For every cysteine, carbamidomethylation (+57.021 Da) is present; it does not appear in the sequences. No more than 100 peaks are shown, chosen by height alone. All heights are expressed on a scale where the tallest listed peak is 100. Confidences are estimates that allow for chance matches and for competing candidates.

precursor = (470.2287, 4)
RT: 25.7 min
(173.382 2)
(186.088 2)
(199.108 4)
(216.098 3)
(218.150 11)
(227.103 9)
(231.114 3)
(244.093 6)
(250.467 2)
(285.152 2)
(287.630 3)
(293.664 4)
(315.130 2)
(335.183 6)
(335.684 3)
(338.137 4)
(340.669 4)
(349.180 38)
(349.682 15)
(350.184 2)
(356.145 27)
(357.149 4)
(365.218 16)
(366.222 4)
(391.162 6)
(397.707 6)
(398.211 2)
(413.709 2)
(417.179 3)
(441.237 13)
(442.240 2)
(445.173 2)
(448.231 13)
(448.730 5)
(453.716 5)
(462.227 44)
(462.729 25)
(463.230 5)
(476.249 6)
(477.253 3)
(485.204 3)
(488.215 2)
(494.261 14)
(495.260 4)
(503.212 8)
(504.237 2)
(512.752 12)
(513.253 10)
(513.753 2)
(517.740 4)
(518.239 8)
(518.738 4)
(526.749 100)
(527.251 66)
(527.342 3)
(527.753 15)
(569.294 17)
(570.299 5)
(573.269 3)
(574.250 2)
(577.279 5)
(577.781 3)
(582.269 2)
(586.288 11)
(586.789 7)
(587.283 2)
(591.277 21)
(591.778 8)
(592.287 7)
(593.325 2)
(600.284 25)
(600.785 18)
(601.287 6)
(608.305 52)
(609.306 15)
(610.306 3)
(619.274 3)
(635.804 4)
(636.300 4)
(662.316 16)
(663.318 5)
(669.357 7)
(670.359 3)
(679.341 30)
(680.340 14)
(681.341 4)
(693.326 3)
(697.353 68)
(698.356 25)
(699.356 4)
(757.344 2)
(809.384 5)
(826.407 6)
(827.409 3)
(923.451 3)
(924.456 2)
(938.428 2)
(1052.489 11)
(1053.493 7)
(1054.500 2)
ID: RFHQQPEEFANEFAK (99%)
Calculated mass: 1876.8856 Da
Bonds covered: 11 of 14
Protein: Catalase-peroxidase (katG, A0A0D8FQQ1)
Labelled peaks:
| m/z | ion |
|---|---|
| 526.75 | b8²⁺ |
| 697.35 | b5 |
| 527.25 | b8²⁺ 13C |
| 608.31 | y5 |
| 462.23 | b7²⁺ |
| 349.18 | b5²⁺ |
| 679.34 | y6 |
| 356.15 | internal PEE |
| 600.28 | b9²⁺ |
| 462.73 | b7²⁺ 13C |
| 698.36 | b5 13C |
| 591.28 | y10²⁺ |
| 600.79 | b9²⁺ 13C |
| 569.29 | b4 |
| 662.32 | y6-NH3 |
| 365.22 | y3 |
| 349.68 | b5²⁺ 13C |
| 527.75 | b8²⁺ 13C2 |
| 609.31 | y5 13C |
| 494.26 | y4 |
| 680.34 | y6 13C |
| 441.24 | b3 |
| 1052.49 | b8 |
| 218.15 | y2 |
| 227.10 | internal PE |
| 503.21 | internal PEEF |
| 591.78 | y10²⁺ 13C |
| 518.24 | b8-NH3²⁺ |
| 669.36 | a5 |
| 1053.49 | b8 13C |
| 244.09 | internal NE |
| 826.41 | y7 |
| 391.16 | internal NEF |
| 476.25 | y4-H2O |
| 601.29 | b9²⁺ 13C2 |
| 397.71 | b6²⁺ |
| 663.32 | y6-NH3 13C |
| 809.38 | y7-NH3 |
| 453.72 | b7-NH3²⁺ |
| 463.23 | b7²⁺ 13C2 |
| 570.30 | b4 13C |
| 357.15 | internal PEE 13C |
| 517.74 | b8-H2O²⁺ |
| 518.74 | b8-NH3²⁺ 13C |
| 635.80 | b10²⁺ |
| 636.30 | b10²⁺ 13C |
| 699.36 | b5 13C2 |
| 338.14 | internal PEE-H2O |
| 340.67 | b5-NH3²⁺ |
| 681.34 | y6 13C2 |
| 199.11 | internal PE-CO |
| 366.22 | y3 13C |
| 477.25 | y4-H2O 13C |
| 670.36 | a5 13C |
| 827.41 | y7 13C |
| 923.45 | b7 |
| 610.31 | y5 13C2 |
| 216.10 | internal NE-CO |
| 350.18 | b5²⁺ 13C2 |
| 315.13 | internal ANE |
| 186.09 | internal AN |
| 285.15 | b4²⁺ |
| 924.46 | b7 13C |
| 574.25 | internal PEEFA |
| 757.34 | b12²⁺ |
| 398.21 | b6²⁺ 13C |
| 938.43 | y8-NH3 |
| 442.24 | b3 13C |
| 413.71 | y7²⁺ |
| 582.27 | y10-H2O²⁺ |
| 1054.50 | b8 13C2 |

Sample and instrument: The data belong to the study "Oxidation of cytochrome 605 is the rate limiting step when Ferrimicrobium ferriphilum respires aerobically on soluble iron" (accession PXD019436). This sample is of Ferrimicrobium acidiphilum DSM 19497 origin. Experimental condition: strain: DSM 19497; material: cells. Digestion of the proteins employed trypsin. Instrument: Orbitrap Fusion, HCD.